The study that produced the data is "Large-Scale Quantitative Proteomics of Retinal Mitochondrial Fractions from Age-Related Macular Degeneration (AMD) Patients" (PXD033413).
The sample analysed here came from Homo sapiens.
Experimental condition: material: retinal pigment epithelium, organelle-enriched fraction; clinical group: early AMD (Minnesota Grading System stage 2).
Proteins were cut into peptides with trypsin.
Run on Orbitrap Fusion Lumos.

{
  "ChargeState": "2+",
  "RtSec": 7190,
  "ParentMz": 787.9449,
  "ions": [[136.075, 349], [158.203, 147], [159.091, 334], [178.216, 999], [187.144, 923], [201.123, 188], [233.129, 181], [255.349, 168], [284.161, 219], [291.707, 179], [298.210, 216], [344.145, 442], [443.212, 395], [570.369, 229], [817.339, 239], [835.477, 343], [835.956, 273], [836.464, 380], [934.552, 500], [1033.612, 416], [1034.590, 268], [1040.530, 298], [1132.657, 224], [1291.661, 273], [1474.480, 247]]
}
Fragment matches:
a2 201.123
int VVV 298.210
b3 344.145
b4 443.212
y8 835.477
y9 934.552
y10 1033.612
Ranking:
- DLDVVVVSVAGAFRK [90%]
PTMs: none
Molecular formula: C71H119N19O21
Calculated monoisotopic mass: 1573.8828 Da
Bonds covered: 5 of 14
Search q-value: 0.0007
Species: Homo sapiens